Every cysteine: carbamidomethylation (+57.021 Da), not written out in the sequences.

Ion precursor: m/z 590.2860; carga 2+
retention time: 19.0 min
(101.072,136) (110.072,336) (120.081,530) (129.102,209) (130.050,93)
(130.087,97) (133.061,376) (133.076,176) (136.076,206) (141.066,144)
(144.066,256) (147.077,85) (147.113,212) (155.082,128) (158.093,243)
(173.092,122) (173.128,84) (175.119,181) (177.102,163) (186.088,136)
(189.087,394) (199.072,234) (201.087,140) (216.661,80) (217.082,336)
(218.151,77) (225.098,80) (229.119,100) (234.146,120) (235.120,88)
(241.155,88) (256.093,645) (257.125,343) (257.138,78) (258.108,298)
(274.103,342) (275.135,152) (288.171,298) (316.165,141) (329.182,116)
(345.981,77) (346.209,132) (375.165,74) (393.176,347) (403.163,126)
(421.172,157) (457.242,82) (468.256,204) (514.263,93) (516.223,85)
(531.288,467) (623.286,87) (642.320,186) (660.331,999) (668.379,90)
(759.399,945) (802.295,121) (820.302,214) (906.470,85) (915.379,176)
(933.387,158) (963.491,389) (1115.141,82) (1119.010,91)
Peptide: DTGFVEGQQAK
ID confidence: 0.99
Could also be: none
Theoretical neutral mass: 1178.5568 Da
Explained intensity: 60%
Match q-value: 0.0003
Taxon: Mycobacterium tuberculosis
Neutral mass: 1178.557 Da
Peak identities: immonium Q 101.072, immonium F 120.081, y1-H2O 129.102, y1-NH3 130.087, y1 147.113, int(GQ-CO) 158.093, int(GQ) 186.088, a2 189.087, b2-H2O 199.072, b2 217.082, y2 218.151, int(VE) 229.119, b3-H2O 256.093, int(QQ) 257.125, b3 274.103, y3-NH3 329.182, y3 346.209, a4 393.176, b4-H2O 403.163, b4 421.172, y4-NH3 457.242, y5-NH3 514.263, y5 531.288, y6-H2O 642.320, y6 660.331, y7 759.399, y8 906.470, y9 963.491

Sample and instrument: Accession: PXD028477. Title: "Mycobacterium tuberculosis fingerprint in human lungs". Species listed for the study: Homo sapiens and Mycobacterium tuberculosis H37Rv. Conditions of this sample: material: exhaled breath condensate; extract: total protein, trypsin digest. Protease for the digest: trypsin. Note that the instrument was Q Exactive HF-X.